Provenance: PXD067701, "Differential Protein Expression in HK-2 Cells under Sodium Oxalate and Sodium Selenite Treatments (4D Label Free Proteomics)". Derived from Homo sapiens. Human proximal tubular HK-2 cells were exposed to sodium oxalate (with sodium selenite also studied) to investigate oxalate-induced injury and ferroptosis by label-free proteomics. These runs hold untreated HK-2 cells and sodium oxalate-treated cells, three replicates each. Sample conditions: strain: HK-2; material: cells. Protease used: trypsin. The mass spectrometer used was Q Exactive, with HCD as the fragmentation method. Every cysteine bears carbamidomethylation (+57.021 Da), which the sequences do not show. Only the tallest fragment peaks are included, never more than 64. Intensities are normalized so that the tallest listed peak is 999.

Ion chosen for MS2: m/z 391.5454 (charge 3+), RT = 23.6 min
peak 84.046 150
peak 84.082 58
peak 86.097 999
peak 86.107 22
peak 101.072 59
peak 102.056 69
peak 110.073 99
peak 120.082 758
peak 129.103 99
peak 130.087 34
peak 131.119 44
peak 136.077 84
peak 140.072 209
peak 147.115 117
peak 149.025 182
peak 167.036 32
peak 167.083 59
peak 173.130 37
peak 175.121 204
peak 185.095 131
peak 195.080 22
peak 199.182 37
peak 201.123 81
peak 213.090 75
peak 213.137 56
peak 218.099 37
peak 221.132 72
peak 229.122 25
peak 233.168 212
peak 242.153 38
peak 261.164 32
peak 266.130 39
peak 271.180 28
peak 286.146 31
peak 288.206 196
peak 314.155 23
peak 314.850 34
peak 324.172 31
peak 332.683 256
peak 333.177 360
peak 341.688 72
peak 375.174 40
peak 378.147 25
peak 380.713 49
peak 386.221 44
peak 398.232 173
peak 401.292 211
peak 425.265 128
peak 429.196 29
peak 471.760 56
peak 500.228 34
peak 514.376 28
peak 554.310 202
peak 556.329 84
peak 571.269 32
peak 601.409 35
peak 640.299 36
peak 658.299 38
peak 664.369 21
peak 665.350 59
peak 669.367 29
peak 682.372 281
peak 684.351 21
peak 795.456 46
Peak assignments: 86.097: immonium L/I; 120.082: immonium F; 333.177: y5-NH3^2; 682.372: y5; 332.683: y5-H2O^2; 233.168: internal FI-CO; 175.121: y1; 554.310: y4; 288.206: y2; 398.232: y6^2; 84.046: immonium E-H2O; 425.265: y3; 110.073: immonium H; 213.090: b2-H2O; 341.688: y5^2; 102.056: a1; 101.072: immonium Q; 665.350: y5-NH3; 213.137: y3^2; 795.456: y6; 242.153: internal IQ; 314.850: y7^3; 261.164: internal FI; 271.180: y2-NH3
Plausible peptides:
1. ETFIQEHLR - high, 99%
PTMs: none; Molecular formula: C52H81N15O16; Precursor mass error: +13.5 ppm; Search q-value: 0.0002; From protein: CD151 antigen (CD151, P48509); Organism: Homo sapiens; Order not shown by the fragments: E1-T2